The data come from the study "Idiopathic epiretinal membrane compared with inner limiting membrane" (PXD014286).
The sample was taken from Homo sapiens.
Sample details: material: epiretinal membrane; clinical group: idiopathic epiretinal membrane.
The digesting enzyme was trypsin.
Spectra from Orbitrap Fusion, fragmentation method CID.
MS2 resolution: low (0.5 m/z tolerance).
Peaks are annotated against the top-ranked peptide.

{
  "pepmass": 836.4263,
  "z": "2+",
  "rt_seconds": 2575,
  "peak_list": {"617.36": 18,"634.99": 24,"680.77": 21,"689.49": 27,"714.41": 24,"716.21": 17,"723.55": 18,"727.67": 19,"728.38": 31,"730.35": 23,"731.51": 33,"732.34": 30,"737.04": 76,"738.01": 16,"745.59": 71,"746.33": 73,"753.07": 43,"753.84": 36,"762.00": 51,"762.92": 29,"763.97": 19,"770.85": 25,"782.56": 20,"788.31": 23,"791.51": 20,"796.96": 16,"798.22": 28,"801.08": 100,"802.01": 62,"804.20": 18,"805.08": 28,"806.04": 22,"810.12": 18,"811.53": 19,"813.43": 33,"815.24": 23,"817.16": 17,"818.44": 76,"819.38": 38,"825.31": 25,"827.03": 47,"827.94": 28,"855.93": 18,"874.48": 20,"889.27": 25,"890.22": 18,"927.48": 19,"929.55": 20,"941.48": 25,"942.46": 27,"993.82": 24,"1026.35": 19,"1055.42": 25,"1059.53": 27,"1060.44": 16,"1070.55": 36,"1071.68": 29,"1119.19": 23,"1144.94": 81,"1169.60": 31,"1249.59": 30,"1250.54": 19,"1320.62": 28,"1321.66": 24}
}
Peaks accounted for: 927.48 (y9), 1055.42 (y10), 617.36 (b5), 745.59 (b6), 889.27 (b8), 1249.59 (b11), 1320.62 (b12), 728.38 (b6-NH3), 1250.54 (b11 M+1), 1321.66 (b12 M+1)
Plausible peptides:
#1 IKDFLQGSSC[+57.0215]IAGIY	very high, 99%
Molecular formula: C75H118N18O23S
Theoretical neutral mass: 1670.8338 Da
Intensity explained: 15%
Bond coverage: 5 of 14
Protein's organism: Homo sapiens
Precursor neutral mass: 1670.838 Da